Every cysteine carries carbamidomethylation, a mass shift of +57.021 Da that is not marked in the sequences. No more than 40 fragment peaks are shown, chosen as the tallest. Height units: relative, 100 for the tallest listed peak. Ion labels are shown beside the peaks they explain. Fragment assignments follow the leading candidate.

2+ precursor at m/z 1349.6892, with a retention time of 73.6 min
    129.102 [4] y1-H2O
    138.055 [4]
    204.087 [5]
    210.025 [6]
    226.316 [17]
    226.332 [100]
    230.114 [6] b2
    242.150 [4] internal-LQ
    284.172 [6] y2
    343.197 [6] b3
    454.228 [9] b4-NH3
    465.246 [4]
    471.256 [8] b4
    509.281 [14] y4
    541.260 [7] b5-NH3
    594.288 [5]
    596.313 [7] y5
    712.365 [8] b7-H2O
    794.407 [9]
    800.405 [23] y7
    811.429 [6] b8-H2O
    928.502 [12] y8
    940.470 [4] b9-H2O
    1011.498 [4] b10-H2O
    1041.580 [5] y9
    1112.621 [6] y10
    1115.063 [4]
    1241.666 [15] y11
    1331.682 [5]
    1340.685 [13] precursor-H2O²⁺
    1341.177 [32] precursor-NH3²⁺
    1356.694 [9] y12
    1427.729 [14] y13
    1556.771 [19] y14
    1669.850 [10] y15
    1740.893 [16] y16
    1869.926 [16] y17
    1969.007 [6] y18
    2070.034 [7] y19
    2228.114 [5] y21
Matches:
1. QTLQSATVEAIEADEAIKGFSPQHK [high]
Modifications: none; Formula: C117H188N32O41; Monoisotopic mass: 2697.3610 Da; Precursor mass error: +1.1 ppm; Protein match: Protein phosphatase 3 catalytic subunit alpha (Ppp3ca, P63329); Protein's organism: Rattus norvegicus

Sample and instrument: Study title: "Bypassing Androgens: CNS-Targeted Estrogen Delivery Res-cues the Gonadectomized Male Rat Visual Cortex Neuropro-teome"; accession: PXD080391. Sample organism: Rattus norvegicus. Sample details: strain: Brown Norway; material: visual cortex. enzyme=trypsin. The mass spectrometer used for acquisition was Orbitrap Exploris 480.